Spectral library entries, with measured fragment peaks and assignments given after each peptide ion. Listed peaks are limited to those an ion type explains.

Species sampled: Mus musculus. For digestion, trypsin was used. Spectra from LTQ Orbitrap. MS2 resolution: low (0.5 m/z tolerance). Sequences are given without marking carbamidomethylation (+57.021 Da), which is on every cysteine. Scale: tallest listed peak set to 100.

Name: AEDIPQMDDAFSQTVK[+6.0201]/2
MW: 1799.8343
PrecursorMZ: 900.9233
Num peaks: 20
316.1 8 b3
401.1 10 a4
429.3 6 b4
463.4 12 y4-H2O
568.5 4 y5
686.8 88 y12^2+
743.6 8 y13^2+
785.3 5 b7
786.6 4 y7
883.5 14 y8-H2O or b8-NH3
892.1 3 parent-H2O^2+
1016.6 11 y9
1068.5 3 b10-H2O
1086.5 2 b10
1147.8 4 y10
1233.4 4 b11
1320.5 6 b12
1354.7 2 y12-H2O
1372.7 100 y12
1448.5 2 b13
Est. probability: 99%